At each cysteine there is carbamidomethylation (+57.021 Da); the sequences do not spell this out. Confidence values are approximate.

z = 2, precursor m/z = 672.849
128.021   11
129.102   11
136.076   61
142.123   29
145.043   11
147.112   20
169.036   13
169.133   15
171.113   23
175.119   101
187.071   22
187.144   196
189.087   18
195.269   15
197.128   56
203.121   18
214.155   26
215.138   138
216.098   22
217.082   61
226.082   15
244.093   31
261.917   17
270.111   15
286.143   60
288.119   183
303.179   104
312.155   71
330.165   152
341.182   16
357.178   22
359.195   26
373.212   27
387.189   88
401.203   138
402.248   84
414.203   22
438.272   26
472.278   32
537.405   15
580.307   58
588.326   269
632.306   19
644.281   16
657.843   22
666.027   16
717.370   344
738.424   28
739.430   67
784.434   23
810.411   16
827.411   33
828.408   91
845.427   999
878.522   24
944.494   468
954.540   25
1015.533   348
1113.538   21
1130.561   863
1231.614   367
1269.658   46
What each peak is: 175.119 y(1), 303.179 y(2), 402.248 y(3), 588.326 y(4), 717.370 y(5), 845.427 y(6), 944.494 y(7), 1015.533 y(8), 1130.561 y(9), 1231.614 y(10), 215.138 b(2), 330.165 b(3), 401.203 b(4), 827.411 y(6)-18, 828.408 y(6)-17, 1113.538 y(9)-17, 197.128 b(2)-18, 312.155 b(3)-18, 187.144 a(2), 171.113 int. AV, 187.071 int. DA, 189.087 int. TD-28, 217.082 int. TD, 270.111 int. TDA-18, 288.119 int. TDA, 357.178 int. VQE, 387.189 int. TDAV
ID: ITDAVQEWVQR
P(correct): 0.99
PTMs: none
Formula: C59H93N17O19
Intensity explained: 85%
Backbone bonds with an ion: 10 of 10
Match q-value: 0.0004
Source protein: CTP synthase (LOC113507725, A0A7E5X1B5)
Position in protein: 120-130
Order not fixed by the main ion series: none

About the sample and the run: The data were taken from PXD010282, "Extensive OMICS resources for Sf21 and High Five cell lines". Organisms in this study: Spodoptera frugiperda and Trichoplusia ni. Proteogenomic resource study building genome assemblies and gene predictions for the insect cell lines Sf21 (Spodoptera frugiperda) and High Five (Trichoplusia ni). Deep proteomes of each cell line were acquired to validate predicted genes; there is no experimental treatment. The sample: strain: High Five; material: cells; extract: tryptic peptides, high pH reversed-phase prefractionated; method: MaxQuant Andromeda peak list, HCD FTMS. Proteins were proteolysed with trypsin. Fragment peaks have been charge-reduced to 1+ wherever their charge could be determined.